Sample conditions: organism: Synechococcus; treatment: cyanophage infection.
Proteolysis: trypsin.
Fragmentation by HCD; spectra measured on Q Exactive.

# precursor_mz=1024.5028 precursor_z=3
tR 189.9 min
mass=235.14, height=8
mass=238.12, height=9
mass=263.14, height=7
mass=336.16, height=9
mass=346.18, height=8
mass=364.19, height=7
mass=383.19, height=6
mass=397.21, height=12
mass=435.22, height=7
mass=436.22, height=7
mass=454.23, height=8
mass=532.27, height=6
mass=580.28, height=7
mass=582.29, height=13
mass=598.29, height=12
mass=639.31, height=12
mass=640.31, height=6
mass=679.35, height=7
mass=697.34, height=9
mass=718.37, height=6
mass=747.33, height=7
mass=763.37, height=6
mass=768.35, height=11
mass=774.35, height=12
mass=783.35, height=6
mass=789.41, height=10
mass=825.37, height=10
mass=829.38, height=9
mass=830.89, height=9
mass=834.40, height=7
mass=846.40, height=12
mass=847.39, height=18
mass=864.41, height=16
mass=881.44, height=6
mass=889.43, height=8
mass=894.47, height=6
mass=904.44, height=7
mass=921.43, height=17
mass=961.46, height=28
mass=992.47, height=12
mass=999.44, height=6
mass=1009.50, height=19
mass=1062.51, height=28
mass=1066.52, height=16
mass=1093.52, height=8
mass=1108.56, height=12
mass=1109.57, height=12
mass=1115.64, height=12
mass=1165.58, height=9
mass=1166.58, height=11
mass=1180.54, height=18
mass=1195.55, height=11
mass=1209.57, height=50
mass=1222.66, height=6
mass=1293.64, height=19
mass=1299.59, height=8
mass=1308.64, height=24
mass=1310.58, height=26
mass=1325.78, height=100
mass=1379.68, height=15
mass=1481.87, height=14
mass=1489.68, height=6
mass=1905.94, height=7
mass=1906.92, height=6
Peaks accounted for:
* 263.14 = y2
* 364.19 = y3
* 1905.94 = y17
* 904.44 = b9
* 1166.58 = b11
* 346.18 = y3-18
* 1066.52 = b20-17^2+
Candidate: IAASMHGVHYVLHAPQGDTYADLLFTMI
Probability correct: 0.60